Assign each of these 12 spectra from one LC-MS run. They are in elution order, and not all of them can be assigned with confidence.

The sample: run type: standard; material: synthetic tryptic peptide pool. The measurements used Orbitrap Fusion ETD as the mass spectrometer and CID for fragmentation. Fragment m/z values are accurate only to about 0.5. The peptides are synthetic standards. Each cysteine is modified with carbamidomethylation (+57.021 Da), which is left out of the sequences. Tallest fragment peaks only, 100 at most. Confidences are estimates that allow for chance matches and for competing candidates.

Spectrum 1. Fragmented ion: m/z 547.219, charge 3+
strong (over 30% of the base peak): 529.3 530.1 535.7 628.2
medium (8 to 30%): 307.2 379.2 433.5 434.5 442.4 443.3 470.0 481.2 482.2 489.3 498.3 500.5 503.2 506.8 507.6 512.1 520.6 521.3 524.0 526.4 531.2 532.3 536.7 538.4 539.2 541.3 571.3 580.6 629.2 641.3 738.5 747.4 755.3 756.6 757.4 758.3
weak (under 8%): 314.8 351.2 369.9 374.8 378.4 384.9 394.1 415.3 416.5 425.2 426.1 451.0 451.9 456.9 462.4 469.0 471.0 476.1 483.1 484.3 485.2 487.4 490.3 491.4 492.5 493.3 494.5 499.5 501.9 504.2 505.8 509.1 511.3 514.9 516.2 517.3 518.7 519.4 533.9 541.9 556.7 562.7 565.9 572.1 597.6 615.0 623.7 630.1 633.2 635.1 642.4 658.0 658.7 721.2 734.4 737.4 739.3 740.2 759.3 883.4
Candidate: ERD[Dehydrated]EENQEM[Oxidation]SSCK
Reliability: possible
Other candidates: E[Dehydrated]RDEENQEM[Oxidation]SSCK, unlikely; ERDE[Dehydrated]ENQEM[Oxidation]SSCK, unlikely; ERDEE[Dehydrated]NQEM[Oxidation]SSCK, unlikely
Measured neutral mass: 1638.635 Da
Fragment ions under the best match:
- 307.2: y2+
- 379.2: y6++
- 394.1: y3+
- 442.4: b7++
- 481.2: y4+
- 500.5: y8++
- 506.8: b8++
- 541.3: prec-H2O+++
- 571.3: b9-H2O++
- 628.2: y5+
- 641.3: b5+
- 642.4: b5+ isotope
- 755.3: b6+
- 757.4: y6+
- 758.3: y6+ isotope
- 883.4: b7+

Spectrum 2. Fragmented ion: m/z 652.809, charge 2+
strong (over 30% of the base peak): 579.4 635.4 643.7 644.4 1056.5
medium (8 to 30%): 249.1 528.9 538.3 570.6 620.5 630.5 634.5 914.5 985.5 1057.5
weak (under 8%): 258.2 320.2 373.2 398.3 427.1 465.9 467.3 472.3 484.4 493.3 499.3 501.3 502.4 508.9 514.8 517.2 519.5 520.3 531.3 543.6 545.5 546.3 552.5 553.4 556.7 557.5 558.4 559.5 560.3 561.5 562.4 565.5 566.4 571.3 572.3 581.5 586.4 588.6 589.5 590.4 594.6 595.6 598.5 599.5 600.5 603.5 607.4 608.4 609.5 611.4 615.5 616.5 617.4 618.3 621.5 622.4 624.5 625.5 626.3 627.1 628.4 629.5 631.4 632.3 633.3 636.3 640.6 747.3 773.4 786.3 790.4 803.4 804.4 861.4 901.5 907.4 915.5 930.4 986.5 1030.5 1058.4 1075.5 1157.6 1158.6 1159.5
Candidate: RQLCGGNQAATE
Reliability: confident
Other candidates: -
Mods: only the fixed ones; Measured neutral mass: 1303.603 Da
Fragment ions:
- 249.1: y2+
- 320.2: y3+
- 373.2: y4-H2O+
- 398.3: b3+
- 528.9: b10++
- 558.4: b4+
- 579.4: b11++
- 643.7: prec-H2O++
- 747.3: y8+
- 786.3: b7+
- 907.4: y9+
- 914.5: b8+
- 915.5: b8+ isotope
- 985.5: b9+
- 986.5: b9+ isotope
- 1056.5: b10+
- 1057.5: b10+ isotope
- 1157.6: b11+

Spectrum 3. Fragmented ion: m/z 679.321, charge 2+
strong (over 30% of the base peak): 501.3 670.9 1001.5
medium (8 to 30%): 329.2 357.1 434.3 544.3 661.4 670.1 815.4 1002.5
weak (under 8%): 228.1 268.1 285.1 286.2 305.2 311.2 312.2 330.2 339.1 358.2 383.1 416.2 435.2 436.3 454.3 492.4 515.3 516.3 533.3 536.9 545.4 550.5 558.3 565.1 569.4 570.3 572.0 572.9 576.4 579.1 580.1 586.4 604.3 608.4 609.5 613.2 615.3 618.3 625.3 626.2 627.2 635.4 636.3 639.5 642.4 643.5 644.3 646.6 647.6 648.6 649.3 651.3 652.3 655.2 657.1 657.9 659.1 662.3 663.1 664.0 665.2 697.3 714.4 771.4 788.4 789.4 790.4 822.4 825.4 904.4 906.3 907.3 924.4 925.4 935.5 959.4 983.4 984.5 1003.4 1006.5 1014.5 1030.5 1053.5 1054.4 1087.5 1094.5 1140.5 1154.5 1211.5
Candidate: TD[Dehydrated]SAPDQQVETGK
Reliability: possible
Other candidates: T[Dehydrated]DSAPDQQVETGK, unlikely; TDS[Dehydrated]APDQQVETGK, unlikely
Measured neutral mass: 1356.627 Da
Fragment ions under the best match:
- 268.1: b3-H2O+
- 286.2: b3+
- 305.2: y3+
- 329.2: a4+
- 339.1: b4-H2O+
- 357.1: b4+
- 358.2: b4+ isotope
- 416.2: y4-H2O+
- 434.3: y4+
- 435.2: y4+ isotope
- 501.3: y9++
- 515.3: y5-H2O+
- 533.3: y5+
- 661.4: y6+
- 662.3: y6+ isotope
- 670.1: prec-H2O++
- 789.4: y7+
- 790.4: y7+ isotope
- 825.4: b8+
- 904.4: y8+
- 924.4: b9+
- 925.4: b9+ isotope
- 983.4: y9-H2O+
- 984.5: y9-NH3+
- 1001.5: y9+
- 1002.5: y9+ isotope
- 1053.5: b10+
- 1154.5: b11+

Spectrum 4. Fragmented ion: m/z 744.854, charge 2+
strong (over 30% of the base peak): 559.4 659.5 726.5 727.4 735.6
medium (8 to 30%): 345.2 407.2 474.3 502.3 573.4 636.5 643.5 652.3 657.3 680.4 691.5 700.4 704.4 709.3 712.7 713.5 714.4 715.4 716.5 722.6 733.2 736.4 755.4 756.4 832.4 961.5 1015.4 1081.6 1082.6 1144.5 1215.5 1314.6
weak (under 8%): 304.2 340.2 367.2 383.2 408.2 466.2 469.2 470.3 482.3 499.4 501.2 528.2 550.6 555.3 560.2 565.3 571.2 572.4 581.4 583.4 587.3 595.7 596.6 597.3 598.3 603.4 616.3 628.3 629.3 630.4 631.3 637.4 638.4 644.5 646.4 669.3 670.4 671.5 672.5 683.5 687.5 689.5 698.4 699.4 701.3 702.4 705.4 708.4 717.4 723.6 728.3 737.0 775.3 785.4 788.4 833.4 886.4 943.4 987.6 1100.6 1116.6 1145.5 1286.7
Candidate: [Acetyl]-EAEREGATEEAVR
Reliability: possible
Other candidates: -
Measured neutral mass: 1487.693 Da
Fragment ions:
- 345.2: y3+
- 474.3: y4+
- 528.2: b4+
- 559.4: y10++
- 603.4: y5+
- 629.3: a5+
- 657.3: b5+
- 659.5: y12++
- 704.4: y6+
- 705.4: y6+ isotope
- 714.4: b6+
- 735.6: prec-H2O++
- 775.3: y7+
- 785.4: b7+
- 832.4: y8+
- 833.4: y8+ isotope
- 886.4: b8+
- 943.4: y9-H2O+
- 961.5: y9+
- 1015.4: b9+
- 1100.6: y10-NH3+
- 1144.5: b10+
- 1145.5: b10+ isotope
- 1215.5: b11+
- 1314.6: b12+

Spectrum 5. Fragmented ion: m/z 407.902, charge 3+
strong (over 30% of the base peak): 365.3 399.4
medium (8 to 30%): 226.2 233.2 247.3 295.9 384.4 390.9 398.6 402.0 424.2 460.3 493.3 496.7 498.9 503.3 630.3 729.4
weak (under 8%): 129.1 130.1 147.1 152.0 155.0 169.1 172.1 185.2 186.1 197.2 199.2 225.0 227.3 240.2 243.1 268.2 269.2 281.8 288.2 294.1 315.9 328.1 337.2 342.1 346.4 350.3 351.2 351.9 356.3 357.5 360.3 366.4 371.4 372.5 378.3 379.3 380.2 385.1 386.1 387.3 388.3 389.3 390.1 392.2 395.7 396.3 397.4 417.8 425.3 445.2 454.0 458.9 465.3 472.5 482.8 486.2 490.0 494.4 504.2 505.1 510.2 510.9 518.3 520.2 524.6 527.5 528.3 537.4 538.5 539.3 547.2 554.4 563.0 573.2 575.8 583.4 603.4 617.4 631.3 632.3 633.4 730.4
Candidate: PKPGLPEDLQK
Reliability: confident
Other candidates: -
Mods: none; Measured neutral mass: 1220.684 Da
Fragment ions:
- 147.1: y1+
- 226.2: b2+
- 247.3: b5++
- 295.9: b6++
- 365.3: y6++
- 388.3: y3+
- 402.0: prec-H2O+++
- 493.3: b5+
- 494.4: b5+ isotope
- 498.9: y9++
- 503.3: y4+
- 504.2: y4+ isotope
- 632.3: y5+
- 633.4: y5+ isotope
- 729.4: y6+
- 730.4: y6+ isotope

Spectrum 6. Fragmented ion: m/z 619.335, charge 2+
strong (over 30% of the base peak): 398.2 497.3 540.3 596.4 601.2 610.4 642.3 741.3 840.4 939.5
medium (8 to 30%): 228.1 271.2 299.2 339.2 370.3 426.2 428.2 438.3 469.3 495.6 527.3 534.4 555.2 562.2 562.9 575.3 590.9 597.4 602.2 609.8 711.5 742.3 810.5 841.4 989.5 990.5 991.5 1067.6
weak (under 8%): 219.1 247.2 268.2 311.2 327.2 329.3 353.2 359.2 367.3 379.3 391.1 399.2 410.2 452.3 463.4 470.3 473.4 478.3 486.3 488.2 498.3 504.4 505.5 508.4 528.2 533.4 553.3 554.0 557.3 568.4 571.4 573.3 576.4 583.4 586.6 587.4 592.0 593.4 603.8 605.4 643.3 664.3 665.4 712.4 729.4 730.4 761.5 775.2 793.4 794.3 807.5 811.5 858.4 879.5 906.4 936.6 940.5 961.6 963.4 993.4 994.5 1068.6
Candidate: AVGAVVVDPASD[Dehydrated]R
Reliability: possible
Other candidates: AVGAVVVDPAS[Dehydrated]DR, unlikely
Measured neutral mass: 1236.655 Da
Fragment ions under the best match:
- 228.1: b3+
- 271.2: a4+
- 299.2: b4+
- 359.2: y3+
- 370.3: a5+
- 398.2: b5+
- 399.2: b5+ isotope
- 469.3: a6+
- 497.3: b6+
- 498.3: b6+ isotope
- 527.3: y5+
- 528.2: y5+ isotope
- 534.4: y11++
- 568.4: a7+
- 596.4: b7+
- 597.4: b7+ isotope
- 610.4: prec-H2O++
- 642.3: y6+
- 643.3: y6+ isotope
- 711.5: b8+
- 712.4: b8+ isotope
- 741.3: y7+
- 742.3: y7+ isotope
- 840.4: y8+
- 841.4: y8+ isotope
- 879.5: b10+
- 939.5: y9+
- 940.5: y9+ isotope
- 1067.6: y11+
- 1068.6: y11+ isotope

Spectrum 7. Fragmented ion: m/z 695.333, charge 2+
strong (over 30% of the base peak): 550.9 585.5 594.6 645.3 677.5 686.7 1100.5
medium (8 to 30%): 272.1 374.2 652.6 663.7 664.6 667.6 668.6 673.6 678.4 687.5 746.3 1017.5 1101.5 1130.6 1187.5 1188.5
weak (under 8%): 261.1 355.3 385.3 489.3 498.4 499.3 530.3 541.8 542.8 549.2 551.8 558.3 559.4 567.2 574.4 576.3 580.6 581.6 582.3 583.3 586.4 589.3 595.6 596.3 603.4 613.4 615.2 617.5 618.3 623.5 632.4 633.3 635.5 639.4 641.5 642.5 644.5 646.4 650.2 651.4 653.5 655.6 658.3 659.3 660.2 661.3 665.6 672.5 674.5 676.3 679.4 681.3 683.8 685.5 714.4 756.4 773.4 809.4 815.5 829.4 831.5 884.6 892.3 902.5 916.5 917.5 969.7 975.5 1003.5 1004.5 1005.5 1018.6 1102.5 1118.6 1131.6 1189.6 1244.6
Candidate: TTSPSSDTDLLD[Dehydrated]R
Reliability: probable
Other candidates: -
Mods: dehydration on D12; Measured neutral mass: 1388.651 Da
Fragment ions:
- 272.1: y2+ or b3-H2O+
- 385.3: y3+
- 498.4: y4+
- 550.9: y10++
- 585.5: y11-H2O++
- 594.6: y11++
- 596.3: y5-NH3+
- 613.4: y5+
- 658.3: b7-H2O+
- 676.3: b7+
- 686.7: prec-H2O++
- 714.4: y6+
- 829.4: y7+
- 892.3: b9+
- 916.5: y8+
- 917.5: y8+ isotope
- 1003.5: y9+
- 1004.5: y9+ isotope
- 1100.5: y10+
- 1101.5: y10+ isotope
- 1118.6: b11+
- 1187.5: y11+
- 1188.5: y11+ isotope

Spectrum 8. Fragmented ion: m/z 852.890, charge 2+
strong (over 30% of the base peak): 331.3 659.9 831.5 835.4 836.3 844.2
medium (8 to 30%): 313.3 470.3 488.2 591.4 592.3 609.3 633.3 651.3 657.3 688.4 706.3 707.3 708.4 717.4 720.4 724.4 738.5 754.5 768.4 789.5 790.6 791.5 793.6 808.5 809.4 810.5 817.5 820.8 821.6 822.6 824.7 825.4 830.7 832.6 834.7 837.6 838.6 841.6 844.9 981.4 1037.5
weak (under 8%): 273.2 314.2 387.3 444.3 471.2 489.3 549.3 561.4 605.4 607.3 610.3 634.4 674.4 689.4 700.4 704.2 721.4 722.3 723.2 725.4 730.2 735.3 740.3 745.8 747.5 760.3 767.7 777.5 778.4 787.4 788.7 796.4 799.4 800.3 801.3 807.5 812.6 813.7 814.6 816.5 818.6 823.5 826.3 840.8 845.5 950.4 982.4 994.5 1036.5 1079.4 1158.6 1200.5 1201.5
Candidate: [Delta:H(2)C(2)]-VFNTYSNEDYDRR
Reliability: probable
Other candidates: -
Mods: an acetaldehyde adduct on the N-terminus; Measured neutral mass: 1703.765 Da
Fragment ions:
- 273.2: b2+
- 313.3: y2-H2O+
- 331.3: y2+
- 387.3: b3+
- 470.3: b4-H2O+
- 488.2: b4+
- 591.4: y4-H2O+
- 609.3: y4+
- 610.3: y4+ isotope
- 633.3: b5-H2O+
- 651.3: b5+
- 659.9: y10++
- 706.3: y5-H2O+
- 720.4: b6-H2O+
- 724.4: y5+
- 738.5: b6+
- 835.4: b7-NH3+ or y6-H2O+
- 844.2: prec-H2O++
- 950.4: y7-NH3+
- 981.4: b8+
- 982.4: b8+ isotope
- 1036.5: y8-H2O+
- 1037.5: y8-NH3+
- 1079.4: b9-NH3+
- 1200.5: y9-NH3+

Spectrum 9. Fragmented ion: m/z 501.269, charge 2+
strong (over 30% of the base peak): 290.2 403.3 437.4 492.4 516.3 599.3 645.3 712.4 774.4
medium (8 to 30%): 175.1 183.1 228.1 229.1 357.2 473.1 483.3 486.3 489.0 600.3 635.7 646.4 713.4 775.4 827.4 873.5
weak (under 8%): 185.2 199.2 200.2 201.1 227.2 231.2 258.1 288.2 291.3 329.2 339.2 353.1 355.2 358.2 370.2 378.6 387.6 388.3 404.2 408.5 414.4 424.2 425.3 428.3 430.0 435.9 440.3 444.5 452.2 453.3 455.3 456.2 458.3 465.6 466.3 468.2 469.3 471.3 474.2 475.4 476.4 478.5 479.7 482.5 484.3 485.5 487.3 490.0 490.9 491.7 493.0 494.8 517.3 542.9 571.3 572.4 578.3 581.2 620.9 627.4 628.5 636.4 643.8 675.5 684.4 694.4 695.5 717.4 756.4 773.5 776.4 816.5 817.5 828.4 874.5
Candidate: GAVEEILDR
Reliability: confident
Other candidates: -
Mods: none; Measured neutral mass: 1000.523 Da
Fragment ions:
- 175.1: y1+
- 200.2: a3+
- 228.1: b3+
- 290.2: y2+
- 339.2: b4-H2O+
- 357.2: b4+
- 358.2: b4+ isotope
- 403.3: y3+
- 404.2: y3+ isotope
- 437.4: y7++
- 468.2: b5-H2O+
- 469.3: b5-H2O+ isotope
- 473.1: y8++
- 486.3: b5+
- 487.3: b5+ isotope
- 492.4: prec-H2O++
- 516.3: y4+
- 517.3: y4+ isotope
- 599.3: b6+
- 600.3: b6+ isotope
- 627.4: y5-H2O+
- 628.5: y5-H2O+ isotope
- 645.3: y5+
- 646.4: y5+ isotope
- 694.4: b7-H2O+
- 695.5: b7-H2O+ isotope
- 712.4: b7+
- 713.4: b7+ isotope
- 756.4: y6-H2O+
- 774.4: y6+
- 775.4: y6+ isotope
- 827.4: b8+
- 828.4: b8+ isotope
- 873.5: y7+
- 874.5: y7+ isotope

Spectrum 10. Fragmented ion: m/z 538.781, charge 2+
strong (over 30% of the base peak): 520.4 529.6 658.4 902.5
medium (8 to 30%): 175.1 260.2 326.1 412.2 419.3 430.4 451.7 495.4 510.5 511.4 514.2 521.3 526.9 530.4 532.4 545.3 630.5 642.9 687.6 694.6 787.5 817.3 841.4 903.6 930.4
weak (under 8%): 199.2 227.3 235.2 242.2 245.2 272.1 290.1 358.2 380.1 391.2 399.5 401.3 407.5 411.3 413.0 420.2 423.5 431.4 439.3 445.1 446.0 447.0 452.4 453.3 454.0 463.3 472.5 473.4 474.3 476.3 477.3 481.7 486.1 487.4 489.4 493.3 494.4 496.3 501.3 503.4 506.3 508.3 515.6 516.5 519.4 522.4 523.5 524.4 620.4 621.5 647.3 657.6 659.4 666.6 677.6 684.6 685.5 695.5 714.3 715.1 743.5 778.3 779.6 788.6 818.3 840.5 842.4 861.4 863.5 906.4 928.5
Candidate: SSDELDGIIK
Reliability: confident
Other candidates: -
Mods: none; Measured neutral mass: 1075.547 Da
Fragment ions:
- 175.1: b2+
- 260.2: y2+
- 272.1: b3-H2O+
- 290.1: b3+
- 391.2: a4+
- 412.2: y4-H2O+
- 419.3: b4+
- 420.2: b4+ isotope
- 430.4: y4+
- 431.4: y4+ isotope
- 451.7: y8++
- 495.4: y9++
- 514.2: b5-H2O+
- 529.6: prec-H2O++
- 532.4: b5+
- 545.3: y5+
- 647.3: b6+
- 658.4: y6+
- 659.4: y6+ isotope
- 787.5: y7+
- 788.6: y7+ isotope
- 817.3: b8+
- 818.3: b8+ isotope
- 902.5: y8+
- 903.6: y8+ isotope
- 930.4: b9+

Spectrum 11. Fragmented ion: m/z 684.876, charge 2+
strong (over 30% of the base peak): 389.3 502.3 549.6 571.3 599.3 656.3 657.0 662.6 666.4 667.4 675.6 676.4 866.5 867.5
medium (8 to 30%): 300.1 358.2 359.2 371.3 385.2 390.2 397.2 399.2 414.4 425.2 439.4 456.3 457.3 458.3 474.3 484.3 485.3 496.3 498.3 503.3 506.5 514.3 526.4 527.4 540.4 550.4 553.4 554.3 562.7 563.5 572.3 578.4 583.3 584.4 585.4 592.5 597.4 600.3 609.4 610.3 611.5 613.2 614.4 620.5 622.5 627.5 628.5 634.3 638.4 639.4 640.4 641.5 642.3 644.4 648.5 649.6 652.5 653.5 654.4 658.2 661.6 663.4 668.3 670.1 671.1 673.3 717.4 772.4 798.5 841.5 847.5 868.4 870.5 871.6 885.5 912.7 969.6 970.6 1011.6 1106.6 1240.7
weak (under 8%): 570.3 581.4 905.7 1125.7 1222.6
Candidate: GVDLVLNSLAEE[Dehydrated]K
Reliability: possible
Other candidates: GVDLVLNSLAE[Dehydrated]EK, possible
Measured neutral mass: 1367.737 Da
Fragment ions under the best match:
- 385.2: b4+
- 456.3: a5+
- 458.3: y4+
- 484.3: b5+
- 549.6: y10++
- 571.3: y5+
- 572.3: y5+ isotope
- 597.4: b6+
- 656.3: y12++
- 675.6: prec-H2O++
- 772.4: y7+
- 798.5: b8+
- 885.5: y8+
- 1222.6: b12+

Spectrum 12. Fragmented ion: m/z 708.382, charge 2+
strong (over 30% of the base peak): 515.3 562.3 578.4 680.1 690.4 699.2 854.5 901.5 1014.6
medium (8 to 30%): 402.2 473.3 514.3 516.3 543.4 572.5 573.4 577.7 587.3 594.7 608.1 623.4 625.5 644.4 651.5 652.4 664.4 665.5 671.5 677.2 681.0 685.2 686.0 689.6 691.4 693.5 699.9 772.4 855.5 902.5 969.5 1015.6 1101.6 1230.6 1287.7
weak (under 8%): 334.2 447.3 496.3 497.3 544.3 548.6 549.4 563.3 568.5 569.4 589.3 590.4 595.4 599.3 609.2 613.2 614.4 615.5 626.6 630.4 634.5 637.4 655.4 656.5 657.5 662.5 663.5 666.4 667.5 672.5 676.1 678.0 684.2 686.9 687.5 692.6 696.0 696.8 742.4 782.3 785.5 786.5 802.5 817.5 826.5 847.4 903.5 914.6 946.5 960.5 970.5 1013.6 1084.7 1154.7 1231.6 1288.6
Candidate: not identified
Measured neutral mass: 1414.749 Da